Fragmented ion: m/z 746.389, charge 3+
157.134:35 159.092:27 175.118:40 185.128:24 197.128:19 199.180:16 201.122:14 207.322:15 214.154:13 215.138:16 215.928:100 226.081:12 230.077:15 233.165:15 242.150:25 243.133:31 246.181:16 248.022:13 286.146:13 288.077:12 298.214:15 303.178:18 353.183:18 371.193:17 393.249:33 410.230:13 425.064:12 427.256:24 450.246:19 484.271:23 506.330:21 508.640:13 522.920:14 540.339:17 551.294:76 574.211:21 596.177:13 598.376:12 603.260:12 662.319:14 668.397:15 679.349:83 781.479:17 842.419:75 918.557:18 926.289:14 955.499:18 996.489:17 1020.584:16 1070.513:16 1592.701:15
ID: ALLELQLEQEDLYQTFQR
Chance of being right: 0.99
Molecular formula: C100H157N25O33 | Intensity explained: 55% | Neutral mass: 2236.145 Da | Residues the ladder does not order: A1-L2, E8-E10
What each peak is:
y5: 679.349
y4: 551.294
y6: 842.419
y1: 175.118
a2: 157.134
internal LE: 243.133
internal LQ: 242.150
b4: 427.256
b2: 185.128
y3: 450.246
y2: 303.178
internal ELQ-18: 353.183
y7: 955.499
b5: 540.339
b7: 781.479
internal ELQ: 371.193
internal LE-28: 215.138
y8: 1070.513
b9-18: 1020.584
b6: 668.397
b3: 298.214
y5-17: 662.319
internal LQ-28: 214.154
y2-17: 286.146

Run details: The enzyme used for digestion was trypsin. Acquired on Q Exactive HF-X with HCD.